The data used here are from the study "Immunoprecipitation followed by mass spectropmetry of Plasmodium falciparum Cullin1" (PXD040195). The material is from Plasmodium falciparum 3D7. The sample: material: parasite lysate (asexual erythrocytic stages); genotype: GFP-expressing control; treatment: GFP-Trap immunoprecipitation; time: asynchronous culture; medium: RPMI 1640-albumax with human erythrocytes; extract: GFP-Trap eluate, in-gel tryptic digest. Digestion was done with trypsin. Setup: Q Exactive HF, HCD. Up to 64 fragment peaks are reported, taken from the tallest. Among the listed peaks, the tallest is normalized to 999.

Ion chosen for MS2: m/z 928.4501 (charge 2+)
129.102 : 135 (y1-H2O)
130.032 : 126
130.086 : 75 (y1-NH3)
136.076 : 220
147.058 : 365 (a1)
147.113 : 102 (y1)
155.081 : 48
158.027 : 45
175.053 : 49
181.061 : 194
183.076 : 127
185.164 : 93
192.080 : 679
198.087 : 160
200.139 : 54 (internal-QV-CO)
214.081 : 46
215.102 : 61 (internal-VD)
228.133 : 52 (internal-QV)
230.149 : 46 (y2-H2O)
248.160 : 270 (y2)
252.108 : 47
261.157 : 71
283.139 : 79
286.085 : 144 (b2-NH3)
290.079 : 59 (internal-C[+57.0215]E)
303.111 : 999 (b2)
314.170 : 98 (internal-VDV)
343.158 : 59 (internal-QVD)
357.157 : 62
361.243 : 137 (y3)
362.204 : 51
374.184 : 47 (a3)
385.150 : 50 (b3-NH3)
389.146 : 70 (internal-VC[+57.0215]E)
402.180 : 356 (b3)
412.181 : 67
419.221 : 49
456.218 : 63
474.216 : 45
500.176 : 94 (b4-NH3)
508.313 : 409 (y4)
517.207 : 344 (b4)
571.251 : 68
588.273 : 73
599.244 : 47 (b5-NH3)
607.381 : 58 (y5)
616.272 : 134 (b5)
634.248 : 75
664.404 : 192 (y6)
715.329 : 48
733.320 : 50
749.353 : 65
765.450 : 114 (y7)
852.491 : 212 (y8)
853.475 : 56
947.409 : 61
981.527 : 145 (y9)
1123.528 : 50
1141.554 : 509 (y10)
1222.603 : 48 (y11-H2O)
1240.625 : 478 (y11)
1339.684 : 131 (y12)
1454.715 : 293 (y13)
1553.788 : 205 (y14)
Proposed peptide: C[+71.0371]QVDVVC[+57.0215]ESTGVFLTK
Conf.: 0.75